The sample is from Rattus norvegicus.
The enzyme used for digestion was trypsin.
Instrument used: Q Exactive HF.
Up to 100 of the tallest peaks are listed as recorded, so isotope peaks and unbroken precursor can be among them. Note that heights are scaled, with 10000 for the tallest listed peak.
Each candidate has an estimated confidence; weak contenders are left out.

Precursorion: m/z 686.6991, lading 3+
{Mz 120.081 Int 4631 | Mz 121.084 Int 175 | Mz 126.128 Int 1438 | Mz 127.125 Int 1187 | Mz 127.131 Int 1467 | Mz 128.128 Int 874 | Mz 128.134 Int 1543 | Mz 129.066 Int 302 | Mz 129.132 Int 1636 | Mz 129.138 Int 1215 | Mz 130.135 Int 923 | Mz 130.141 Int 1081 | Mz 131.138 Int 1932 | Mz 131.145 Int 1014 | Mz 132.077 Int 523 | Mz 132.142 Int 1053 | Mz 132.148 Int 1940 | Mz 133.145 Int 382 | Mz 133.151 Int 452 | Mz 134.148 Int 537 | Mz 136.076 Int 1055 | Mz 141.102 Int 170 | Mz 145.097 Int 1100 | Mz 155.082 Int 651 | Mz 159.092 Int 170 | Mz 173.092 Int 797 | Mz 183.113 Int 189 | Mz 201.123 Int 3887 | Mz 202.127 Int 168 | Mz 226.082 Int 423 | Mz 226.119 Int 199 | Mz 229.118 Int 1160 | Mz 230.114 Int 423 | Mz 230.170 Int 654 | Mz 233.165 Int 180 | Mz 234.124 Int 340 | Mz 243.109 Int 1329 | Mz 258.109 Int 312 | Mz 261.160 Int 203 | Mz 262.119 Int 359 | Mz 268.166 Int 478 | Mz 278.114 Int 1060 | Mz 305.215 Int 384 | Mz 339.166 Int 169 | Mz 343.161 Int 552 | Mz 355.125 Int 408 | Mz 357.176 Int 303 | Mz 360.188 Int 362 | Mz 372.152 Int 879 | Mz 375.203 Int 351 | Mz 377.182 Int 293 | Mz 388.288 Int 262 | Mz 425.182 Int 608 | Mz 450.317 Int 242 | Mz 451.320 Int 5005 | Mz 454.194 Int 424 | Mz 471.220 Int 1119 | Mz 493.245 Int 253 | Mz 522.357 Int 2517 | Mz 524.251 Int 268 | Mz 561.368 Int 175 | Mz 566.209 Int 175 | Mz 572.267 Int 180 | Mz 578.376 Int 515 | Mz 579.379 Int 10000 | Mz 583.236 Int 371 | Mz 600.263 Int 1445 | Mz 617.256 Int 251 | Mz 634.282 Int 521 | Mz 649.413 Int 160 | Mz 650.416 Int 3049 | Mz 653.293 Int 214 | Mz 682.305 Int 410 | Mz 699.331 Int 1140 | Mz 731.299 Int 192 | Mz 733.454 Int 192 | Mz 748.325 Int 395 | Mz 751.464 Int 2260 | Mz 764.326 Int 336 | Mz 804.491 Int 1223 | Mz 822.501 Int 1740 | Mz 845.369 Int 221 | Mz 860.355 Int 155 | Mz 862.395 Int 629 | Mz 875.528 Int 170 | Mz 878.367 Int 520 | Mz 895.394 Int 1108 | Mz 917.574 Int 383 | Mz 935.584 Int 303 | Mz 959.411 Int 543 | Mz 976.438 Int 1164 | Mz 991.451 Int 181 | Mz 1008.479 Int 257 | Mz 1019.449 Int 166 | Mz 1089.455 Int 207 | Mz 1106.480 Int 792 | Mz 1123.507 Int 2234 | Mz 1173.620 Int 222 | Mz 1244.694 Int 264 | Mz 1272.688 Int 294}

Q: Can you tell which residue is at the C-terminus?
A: Lysine (K)

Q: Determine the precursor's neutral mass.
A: 2057.075 Da; that is (m/z − 1.00728) times 3.

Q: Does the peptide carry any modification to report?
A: Yes: a TMTpro tag on K16.

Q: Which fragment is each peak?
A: [(451.320, "y1"), (522.357, "y2"), (579.379, "y3"), (650.416, "y4"), (751.464, "y5"), (822.501, "y6"), (935.584, "y7"), (229.118, "b2"), (343.161, "b3"), (471.220, "b4"), (600.263, "b5"), (699.331, "b6"), (862.395, "b7"), (976.438, "b8"), (1123.507, "b9"), (561.368, "y3-H2O"), (733.454, "y5-H2O"), (804.491, "y6-H2O"), (917.574, "y7-H2O"), (454.194, "b4-NH3"), (583.236, "b5-NH3"), (682.305, "b6-NH3"), (845.369, "b7-NH3"), (959.411, "b8-NH3"), (1106.480, "b9-NH3"), (201.123, "a2"), (572.267, "a5"), (129.066, "int. AG"), (145.097, "int. AT-CO"), (155.082, "int. AT-H2O"), (173.092, "int. AT"), (230.114, "int. TAG"), (233.165, "int. FL-CO"), (234.124, "int. NF-CO"), (243.109, "int. NQ"), (258.109, "int. QE"), (261.160, "int. FL"), (262.119, "int. NF"), (278.114, "int. YN"), (339.166, "int. QEV-H2O"), (357.176, "int. QEV"), (372.152, "int. NQE"), (375.203, "int. NFL"), (377.182, "int. VYN"), (425.182, "int. YNF"), (524.251, "int. VYNF"), (120.081, "F immonium"), (136.076, "Y immonium"), (305.215, "whole tag"), (126.128, "reporter ion"), (127.125, "reporter ion"), (127.131, "reporter ion"), (128.128, "reporter ion"), (128.134, "reporter ion"), (129.132, "reporter ion"), (129.138, "reporter ion"), (130.135, "reporter ion"), (130.141, "reporter ion"), (131.138, "reporter ion"), (131.145, "reporter ion"), (132.142, "reporter ion"), (132.148, "reporter ion"), (133.145, "reporter ion"), (133.151, "reporter ion"), (134.148, "reporter ion"), (121.084, "F immonium iso1"), (202.127, "a2 iso1")]

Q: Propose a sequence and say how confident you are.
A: DINQEVYNFLATAGAK(tmtpro)
Probability correct: 0.99